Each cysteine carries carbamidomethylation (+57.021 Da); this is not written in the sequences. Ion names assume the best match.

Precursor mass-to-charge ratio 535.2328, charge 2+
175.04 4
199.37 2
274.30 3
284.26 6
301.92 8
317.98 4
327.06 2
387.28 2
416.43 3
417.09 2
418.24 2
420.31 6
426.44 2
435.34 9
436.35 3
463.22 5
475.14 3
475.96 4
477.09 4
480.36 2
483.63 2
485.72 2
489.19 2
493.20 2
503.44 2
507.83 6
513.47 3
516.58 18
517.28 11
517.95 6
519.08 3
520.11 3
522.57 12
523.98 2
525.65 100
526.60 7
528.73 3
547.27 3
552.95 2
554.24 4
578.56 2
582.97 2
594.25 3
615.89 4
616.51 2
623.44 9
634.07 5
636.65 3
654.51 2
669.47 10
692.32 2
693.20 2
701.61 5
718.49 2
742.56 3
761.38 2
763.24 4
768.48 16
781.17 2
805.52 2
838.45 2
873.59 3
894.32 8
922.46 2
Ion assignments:
y1 +R	175.04
y4 +SYE	554.24
y5 +D	669.47
y6 +V	768.48
b2-H2O	284.26
a2	274.30
Possible sequences: {"DWVDSYER": 0.90}
PTMs: none
Molecular formula: C47H64N12O17
Monoisotopic mass: 1068.4512 Da
Matched intensity: 12%
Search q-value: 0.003

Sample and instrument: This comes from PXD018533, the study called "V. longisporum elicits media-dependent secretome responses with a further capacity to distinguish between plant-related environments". Origin (species): Verticillium longisporum. Proteolysis: trypsin. Instrument: LTQ Orbitrap Velos, CID. Fragment m/z values are accurate only to about 0.5.